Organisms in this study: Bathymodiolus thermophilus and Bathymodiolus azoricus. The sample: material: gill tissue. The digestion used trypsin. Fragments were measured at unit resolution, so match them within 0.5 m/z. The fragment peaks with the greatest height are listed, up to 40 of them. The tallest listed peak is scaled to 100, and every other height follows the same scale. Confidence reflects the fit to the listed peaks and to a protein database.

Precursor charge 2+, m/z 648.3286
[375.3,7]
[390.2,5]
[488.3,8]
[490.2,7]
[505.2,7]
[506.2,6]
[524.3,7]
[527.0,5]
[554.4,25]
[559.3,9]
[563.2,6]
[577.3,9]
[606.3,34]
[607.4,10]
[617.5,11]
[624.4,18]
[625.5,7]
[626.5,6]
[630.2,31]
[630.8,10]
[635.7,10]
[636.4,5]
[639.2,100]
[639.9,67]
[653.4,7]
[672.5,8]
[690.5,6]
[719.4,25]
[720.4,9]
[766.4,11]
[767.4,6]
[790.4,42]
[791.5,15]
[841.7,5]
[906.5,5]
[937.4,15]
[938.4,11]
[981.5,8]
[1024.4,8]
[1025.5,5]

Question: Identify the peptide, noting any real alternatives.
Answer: IGTSFAITDGADK
Conf.: very strong
Runners-up: none found

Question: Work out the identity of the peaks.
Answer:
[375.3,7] [?]
[390.2,5] [y4]
[488.3,8] [?]
[490.2,7] [?]
[505.2,7] [y5]
[506.2,6] [b5]
[524.3,7] [?]
[527.0,5] [?]
[554.4,25] [y11-H2O++]
[559.3,9] [b6-H2O]
[563.2,6] [y11++]
[577.3,9] [b6]
[606.3,34] [y6]
[607.4,10] [y6 isotope]
[617.5,11] [?]
[624.4,18] [?]
[625.5,7] [?]
[626.5,6] [?]
[630.2,31] [?]
[630.8,10] [?]
[635.7,10] [?]
[636.4,5] [?]
[639.2,100] [parent-H2O++]
[639.9,67] [?]
[653.4,7] [?]
[672.5,8] [b7-H2O]
[690.5,6] [b7]
[719.4,25] [y7]
[720.4,9] [y7 isotope]
[766.4,11] [?]
[767.4,6] [?]
[790.4,42] [y8]
[791.5,15] [b8]
[841.7,5] [?]
[906.5,5] [b9]
[937.4,15] [y9]
[938.4,11] [y9 isotope]
[981.5,8] [?]
[1024.4,8] [y10]
[1025.5,5] [y10 isotope]

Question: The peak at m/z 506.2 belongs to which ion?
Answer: m/z: 506.2 | Ion: b5 | Description: the first 5 residues (IGTSF), charge 1+

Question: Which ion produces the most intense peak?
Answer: The peak at m/z 639.2 comes from parent-H2O++, that is, the whole peptide after loss of water.

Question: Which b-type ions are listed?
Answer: b5, b6, b7, b8 and b9.